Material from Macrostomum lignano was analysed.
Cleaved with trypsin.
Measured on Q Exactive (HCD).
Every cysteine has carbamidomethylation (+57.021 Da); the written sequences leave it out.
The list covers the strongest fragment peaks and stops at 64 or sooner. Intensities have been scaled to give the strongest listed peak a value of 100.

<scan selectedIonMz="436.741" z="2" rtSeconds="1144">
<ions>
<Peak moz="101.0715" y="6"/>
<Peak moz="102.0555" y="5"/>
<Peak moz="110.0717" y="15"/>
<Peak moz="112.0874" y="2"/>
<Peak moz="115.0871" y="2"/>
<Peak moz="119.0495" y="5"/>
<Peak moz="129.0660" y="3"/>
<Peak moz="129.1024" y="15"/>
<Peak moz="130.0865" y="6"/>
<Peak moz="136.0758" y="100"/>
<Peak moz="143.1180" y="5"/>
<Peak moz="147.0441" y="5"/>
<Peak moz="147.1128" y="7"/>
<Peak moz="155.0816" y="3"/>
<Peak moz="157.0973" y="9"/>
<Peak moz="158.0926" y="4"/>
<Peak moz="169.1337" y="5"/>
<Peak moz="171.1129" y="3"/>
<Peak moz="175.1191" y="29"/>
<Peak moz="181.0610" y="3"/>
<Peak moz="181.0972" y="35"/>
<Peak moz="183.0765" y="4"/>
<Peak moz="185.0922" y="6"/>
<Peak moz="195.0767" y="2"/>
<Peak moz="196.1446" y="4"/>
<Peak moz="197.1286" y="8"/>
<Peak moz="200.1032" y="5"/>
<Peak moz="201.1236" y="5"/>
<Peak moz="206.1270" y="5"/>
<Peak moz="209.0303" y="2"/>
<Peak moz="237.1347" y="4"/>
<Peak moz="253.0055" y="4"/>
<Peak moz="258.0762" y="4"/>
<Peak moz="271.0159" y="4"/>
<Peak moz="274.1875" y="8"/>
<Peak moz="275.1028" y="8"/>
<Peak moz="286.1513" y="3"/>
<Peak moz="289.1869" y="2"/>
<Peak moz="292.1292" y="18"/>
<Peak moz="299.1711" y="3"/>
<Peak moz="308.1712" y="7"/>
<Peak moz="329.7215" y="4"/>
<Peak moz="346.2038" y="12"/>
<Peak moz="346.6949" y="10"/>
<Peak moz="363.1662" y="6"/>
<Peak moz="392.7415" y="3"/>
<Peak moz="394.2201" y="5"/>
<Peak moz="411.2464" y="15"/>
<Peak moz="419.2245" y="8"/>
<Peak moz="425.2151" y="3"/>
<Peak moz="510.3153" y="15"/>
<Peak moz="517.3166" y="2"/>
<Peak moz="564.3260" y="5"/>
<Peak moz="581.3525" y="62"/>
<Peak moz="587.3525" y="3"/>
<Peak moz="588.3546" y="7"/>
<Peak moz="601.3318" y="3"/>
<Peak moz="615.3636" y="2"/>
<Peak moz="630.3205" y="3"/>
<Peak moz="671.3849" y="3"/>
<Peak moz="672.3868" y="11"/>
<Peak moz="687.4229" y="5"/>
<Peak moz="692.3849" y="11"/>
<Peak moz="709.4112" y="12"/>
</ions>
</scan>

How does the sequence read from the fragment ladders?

Precursor at m/z 436.741 and 2+, hence neutral mass 871.467 Da.

y series read C-terminus first; origin at water plus a proton (19.018):
y1 175.1191: +156.1013 = R
y2 274.1875: +99.0684 = V
y3 411.2464: +137.0589 = H
y4 510.3153: +99.0689 = V
y5 581.3525: +71.0372 = A
y6 709.4112: +128.0587 = Q
The whole peptide (MH+) lies 163.06 above the last y ion, matching Y

Stepping through the b ions from the N-terminus, beginning from a proton (1.007):
b2 292.1292: +291.1219 = a gap, perhaps Q + Y
b3 363.1662: +71.0370 = A

Peptide matched to the spectrum: YQAVHVR, computed mass 871.466 Da.

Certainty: confident
Peak labels:
mz,ion
136.0758,immonium Y
581.3525,y5
175.1191,y1
292.1292,b2
411.2464,y3
110.0717,immonium H
510.3153,y4
709.4112,y6
692.3849,y6-17
346.6949,y6-17(2+)
274.1875,y2
275.1028,b2-17
308.1712,int. AVH
363.1662,b3
101.0715,immonium Q
394.2201,y3-17
200.1032,int. QA
143.1180,int. AV-28
564.3260,y5-17
237.1347,int. VH
158.0926,y1-17
171.1129,int. AV
299.1711,int. QAV
112.0874,immonium R-17